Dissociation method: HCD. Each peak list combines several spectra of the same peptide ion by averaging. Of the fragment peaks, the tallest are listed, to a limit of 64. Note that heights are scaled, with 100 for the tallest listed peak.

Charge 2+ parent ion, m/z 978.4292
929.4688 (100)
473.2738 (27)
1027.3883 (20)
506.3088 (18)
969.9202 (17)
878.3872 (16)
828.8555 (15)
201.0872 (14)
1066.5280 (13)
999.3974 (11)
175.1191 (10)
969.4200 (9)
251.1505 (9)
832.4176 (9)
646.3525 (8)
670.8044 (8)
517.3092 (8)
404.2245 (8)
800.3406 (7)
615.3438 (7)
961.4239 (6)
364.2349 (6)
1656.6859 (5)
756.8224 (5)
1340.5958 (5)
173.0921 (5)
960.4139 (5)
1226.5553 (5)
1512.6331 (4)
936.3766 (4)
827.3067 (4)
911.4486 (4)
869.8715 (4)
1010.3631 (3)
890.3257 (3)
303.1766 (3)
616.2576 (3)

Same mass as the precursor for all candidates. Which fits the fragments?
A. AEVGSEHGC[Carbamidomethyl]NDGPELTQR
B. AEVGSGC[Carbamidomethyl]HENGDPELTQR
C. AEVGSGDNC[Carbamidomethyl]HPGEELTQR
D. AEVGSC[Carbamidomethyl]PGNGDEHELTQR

AEVGSGDNC[Carbamidomethyl]HPGEELTQR, choice C. b and y ion matches: 12 for A, 12 for B, 21 for C and 12 for D.

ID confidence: 99%
Assignments: 175.12 is y1 | 303.18 is y2 | 404.22 is y3 | 517.31 is y4 | 646.35 is y5 | 832.42 is y7 | 929.47 is y8 | 1066.53 is y9 | 1226.56 is y10 | 1340.60 is y11 | 670.80 is y11(2+) | 1512.63 is y13 | 756.82 is y13(2+) | 800.34 is y14(2+) | 1656.69 is y15 | 828.86 is y15(2+) | 878.39 is y16(2+) | 201.09 is b2 | 616.26 is b7 | 890.33 is b9 | 1027.39 is b10 | 911.45 is y8-18 | 869.87 is y16-17(2+) | 1010.36 is b10-17 | 173.09 is a2 | 999.40 is a10 | 969.42 is p-18(2+) | 969.92 is p-17(2+)